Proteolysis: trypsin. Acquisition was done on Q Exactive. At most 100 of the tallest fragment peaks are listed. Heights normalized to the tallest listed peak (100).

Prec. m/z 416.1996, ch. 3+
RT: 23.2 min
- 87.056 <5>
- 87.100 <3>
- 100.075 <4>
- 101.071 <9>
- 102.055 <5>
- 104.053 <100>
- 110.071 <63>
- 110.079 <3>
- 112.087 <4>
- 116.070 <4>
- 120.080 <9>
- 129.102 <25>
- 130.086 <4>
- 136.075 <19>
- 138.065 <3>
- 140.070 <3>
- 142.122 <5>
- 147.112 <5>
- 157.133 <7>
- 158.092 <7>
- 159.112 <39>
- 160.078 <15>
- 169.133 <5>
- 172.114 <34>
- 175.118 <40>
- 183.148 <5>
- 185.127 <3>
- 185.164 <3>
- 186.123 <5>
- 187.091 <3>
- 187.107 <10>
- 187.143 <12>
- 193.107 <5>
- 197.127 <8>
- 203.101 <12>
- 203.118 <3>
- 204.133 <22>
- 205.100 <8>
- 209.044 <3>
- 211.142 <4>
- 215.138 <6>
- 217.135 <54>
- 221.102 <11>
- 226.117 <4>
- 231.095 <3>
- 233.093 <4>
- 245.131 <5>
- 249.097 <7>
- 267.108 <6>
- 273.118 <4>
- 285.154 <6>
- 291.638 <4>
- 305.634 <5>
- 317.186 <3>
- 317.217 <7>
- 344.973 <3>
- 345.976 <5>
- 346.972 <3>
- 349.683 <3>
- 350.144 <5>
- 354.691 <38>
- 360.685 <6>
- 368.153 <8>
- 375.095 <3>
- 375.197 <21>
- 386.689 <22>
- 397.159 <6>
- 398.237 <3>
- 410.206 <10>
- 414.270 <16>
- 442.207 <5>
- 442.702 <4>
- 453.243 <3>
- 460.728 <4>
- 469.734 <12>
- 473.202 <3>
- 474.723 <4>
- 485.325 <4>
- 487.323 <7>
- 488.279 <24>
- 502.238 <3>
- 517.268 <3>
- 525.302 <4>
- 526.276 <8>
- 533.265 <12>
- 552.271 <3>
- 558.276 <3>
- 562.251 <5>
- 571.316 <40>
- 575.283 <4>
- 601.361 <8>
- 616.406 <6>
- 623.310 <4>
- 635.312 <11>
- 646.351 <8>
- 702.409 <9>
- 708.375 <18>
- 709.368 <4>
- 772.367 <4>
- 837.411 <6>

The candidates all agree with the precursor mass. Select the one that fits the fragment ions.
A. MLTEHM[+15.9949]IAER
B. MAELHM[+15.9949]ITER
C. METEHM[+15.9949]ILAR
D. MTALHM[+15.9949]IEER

Best fit: A

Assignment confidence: high
Matched peaks:
ion	m/z
y1	175.118
y3	375.197
y4	488.279
y5	635.312
y6	772.367
y6^2	386.689
y9^2	558.276
b2	245.131
y1-NH3	158.092
y5-CH4SO	571.316
y6-CH4SO	708.375
y6-CH4SO^2	354.691
y7-CH4SO	837.411
y7-H2O^2	442.207
y9-CH4SO^2	526.276
a2	217.135
int(TEH-H2O)	350.144
int(TEH)	368.153
imm E	102.055
imm M	104.053
imm H	110.071
imm R-NH3	112.087